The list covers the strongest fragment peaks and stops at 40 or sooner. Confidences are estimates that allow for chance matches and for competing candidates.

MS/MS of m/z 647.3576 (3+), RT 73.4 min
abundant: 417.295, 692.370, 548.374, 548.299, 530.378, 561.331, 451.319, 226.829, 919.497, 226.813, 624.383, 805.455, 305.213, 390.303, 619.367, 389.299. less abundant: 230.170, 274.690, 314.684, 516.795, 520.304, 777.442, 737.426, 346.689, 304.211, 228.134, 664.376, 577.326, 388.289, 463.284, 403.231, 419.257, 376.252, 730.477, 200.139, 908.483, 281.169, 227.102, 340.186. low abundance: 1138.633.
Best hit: [+304.2071]-AQGMINLMDNPK[+304.2071]
Est. probability: 99%
Other contenders: n/a
Calculated mass: 1939.0516 Da
Error: -0.3 ppm
Intensity explained: 41%
Cleavages seen: 9 of 11
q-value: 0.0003
Protein: Peptidase C39-like domain-containing protein (Bd1053, Q6MP16)
Residues: 293-304
Observed mass: 1939.051 Da
Peak labels: 274.690 = y2++ | 305.213 = cleaved tag | 376.252 = b1 | 451.319 = y1 | 548.374 = y2 | 561.331 = b3 | 664.376 = a4 | 692.370 = b4 | 777.442 = y4 | 805.455 = b5 | 908.483 = y5 | 919.497 = b6

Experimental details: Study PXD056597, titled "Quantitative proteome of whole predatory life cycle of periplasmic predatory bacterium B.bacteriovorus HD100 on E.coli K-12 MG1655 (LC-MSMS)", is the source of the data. Species sampled: Bdellovibrio bacteriovorus HD100. Experimental condition: strain: HD100 and K-12 MG1655; material: cell pellet; genotype: wild type; medium: Ca/HEPES buffer. Enzyme used for proteolysis: trypsin. The instrument was Orbitrap Fusion Lumos.